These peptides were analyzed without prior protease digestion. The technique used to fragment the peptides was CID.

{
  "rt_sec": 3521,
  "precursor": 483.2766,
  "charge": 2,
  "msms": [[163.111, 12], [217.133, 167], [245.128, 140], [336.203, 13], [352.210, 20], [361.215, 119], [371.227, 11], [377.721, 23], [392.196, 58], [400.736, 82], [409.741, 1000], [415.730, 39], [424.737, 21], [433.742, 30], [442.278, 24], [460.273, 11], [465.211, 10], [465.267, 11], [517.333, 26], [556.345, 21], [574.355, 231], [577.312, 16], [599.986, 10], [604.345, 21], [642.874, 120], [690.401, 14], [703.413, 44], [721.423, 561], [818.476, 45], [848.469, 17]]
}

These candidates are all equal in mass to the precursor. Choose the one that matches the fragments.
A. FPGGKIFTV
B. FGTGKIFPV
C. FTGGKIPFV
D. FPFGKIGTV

D; FPFGKIGTV. Counting the matched b and y ions gives 7 for A, 5 for B, 5 for C and 12 for D.

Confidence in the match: firm, 99%
Ion assignments: a2 = 217.133, b2 = 245.128, y7-H2O^2 = 352.210, y7^2 = 361.215, y4-H2O = 371.227, b3 = 392.196, y8-H2O^2 = 400.736, y8^2 = 409.741, b8-H2O^2 = 415.730, b8^2 = 424.737, y5 = 517.333, y6-H2O = 556.345, y6 = 574.355, b5 = 577.312, b6 = 690.401, y7-H2O = 703.413, y7 = 721.423, y8 = 818.476, b8 = 848.469